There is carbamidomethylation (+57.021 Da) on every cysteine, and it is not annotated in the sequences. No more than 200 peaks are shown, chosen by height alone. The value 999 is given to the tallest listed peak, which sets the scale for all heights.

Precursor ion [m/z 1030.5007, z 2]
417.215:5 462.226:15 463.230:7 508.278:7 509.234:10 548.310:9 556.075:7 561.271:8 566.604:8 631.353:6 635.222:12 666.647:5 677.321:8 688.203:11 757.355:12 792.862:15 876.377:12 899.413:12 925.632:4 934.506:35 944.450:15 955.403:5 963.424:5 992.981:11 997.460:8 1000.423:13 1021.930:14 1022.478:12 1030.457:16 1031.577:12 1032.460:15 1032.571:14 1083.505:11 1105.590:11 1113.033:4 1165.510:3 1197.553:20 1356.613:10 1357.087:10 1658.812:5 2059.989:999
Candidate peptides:
  FTSVITDVNKDYNTETGR - possible, 60%
Observed mass: 2058.987 Da
Fragment assignments: 417.215 b4-H2O, 462.226 y4, 463.230 y4+i, 548.310 b5, 631.353 b6-H2O, 677.321 y6, 955.403 y8, 1083.505 y9, 1105.590 b10, 1197.553 y10, 2059.989 precursor

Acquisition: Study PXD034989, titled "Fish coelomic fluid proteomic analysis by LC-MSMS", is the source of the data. Digested with trypsin. MS used: timsTOF Pro.